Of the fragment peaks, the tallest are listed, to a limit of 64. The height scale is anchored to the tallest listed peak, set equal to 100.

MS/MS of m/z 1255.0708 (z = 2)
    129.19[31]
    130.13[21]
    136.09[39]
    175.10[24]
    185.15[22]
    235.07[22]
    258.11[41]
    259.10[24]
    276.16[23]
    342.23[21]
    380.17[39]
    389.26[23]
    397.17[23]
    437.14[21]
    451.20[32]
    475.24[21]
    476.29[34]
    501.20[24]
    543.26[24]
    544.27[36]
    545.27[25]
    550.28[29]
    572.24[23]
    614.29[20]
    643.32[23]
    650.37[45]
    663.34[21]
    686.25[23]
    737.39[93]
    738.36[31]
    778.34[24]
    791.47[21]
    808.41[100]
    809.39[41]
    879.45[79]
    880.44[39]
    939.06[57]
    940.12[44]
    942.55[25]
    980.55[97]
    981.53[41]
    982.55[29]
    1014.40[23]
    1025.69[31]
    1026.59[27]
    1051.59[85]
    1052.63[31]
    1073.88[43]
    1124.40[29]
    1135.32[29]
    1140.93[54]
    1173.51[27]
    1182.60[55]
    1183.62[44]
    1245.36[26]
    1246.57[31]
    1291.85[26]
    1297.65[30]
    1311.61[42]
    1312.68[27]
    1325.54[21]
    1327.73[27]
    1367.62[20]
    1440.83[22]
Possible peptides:
* LCYVALDFEQEM(ox)ATAASSSSLEK (prob. 90%)
Formula: C107H169N25O40S2
Theoretical neutral mass: 2508.1400 Da
Error: -5.2 ppm
Bond coverage: 15 of 22
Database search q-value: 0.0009
Precursor neutral mass: 2508.127 Da
Stretches of unproven order: L1-Y3, V4-A5, F8-Q10, E22-K23
Fragment matches:
    129.19[31] [y1-H2O]
    130.13[21] [none]
    136.09[39] [immonium Y]
    175.10[24] [none]
    185.15[22] [none]
    235.07[22] [none]
    258.11[41] [none]
    259.10[24] [none]
    276.16[23] [y2]
    342.23[21] [none]
    380.17[39] [b3]
    389.26[23] [y3]
    397.17[23] [none]
    437.14[21] [none]
    451.20[32] [none]
    475.24[21] [none]
    476.29[34] [y4]
    501.20[24] [none]
    543.26[24] [none]
    544.27[36] [none]
    545.27[25] [none]
    550.28[29] [b5]
    572.24[23] [none]
    614.29[20] [none]
    643.32[23] [none]
    650.37[45] [y6]
    663.34[21] [b6]
    686.25[23] [none]
    737.39[93] [y7]
    738.36[31] [y7+i]
    778.34[24] [b7]
    791.47[21] [y8-NH3]
    808.41[100] [y8]
    809.39[41] [y8+i]
    879.45[79] [y9]
    880.44[39] [y9+i]
    939.06[57] [none]
    940.12[44] [none]
    942.55[25] [none]
    980.55[97] [y10]
    981.53[41] [y10+i]
    982.55[29] [none]
    1014.40[23] [none]
    1025.69[31] [none]
    1026.59[27] [none]
    1051.59[85] [y11]
    1052.63[31] [y11+i]
    1073.88[43] [none]
    1124.40[29] [none]
    1135.32[29] [none]
    1140.93[54] [none]
    1173.51[27] [none]
    1182.60[55] [b10]
    1183.62[44] [b10+i]
    1245.36[26] [none]
    1246.57[31] [p-H2O²⁺]
    1291.85[26] [none]
    1297.65[30] [none]
    1311.61[42] [b11]
    1312.68[27] [b11+i]
    1325.54[21] [none]
    1327.73[27] [y13]
    1367.62[20] [none]
    1440.83[22] [none]

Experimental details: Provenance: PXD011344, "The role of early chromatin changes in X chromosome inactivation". The analysed material came from Mus musculus. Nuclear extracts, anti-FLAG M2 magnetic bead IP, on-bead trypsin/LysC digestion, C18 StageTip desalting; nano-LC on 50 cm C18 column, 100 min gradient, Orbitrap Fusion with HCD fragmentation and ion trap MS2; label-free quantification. Sample details: strain: TX1072 female embryonic stem cell line or derived clone; material: embryonic stem cell nuclear extract; extract: anti-FLAG immunoprecipitation, on-bead digest. The proteins were cleaved with trypsin. Fragment spectra were generated by HCD and measured on Orbitrap Fusion. Expect fragment mass errors of up to 0.5 m/z.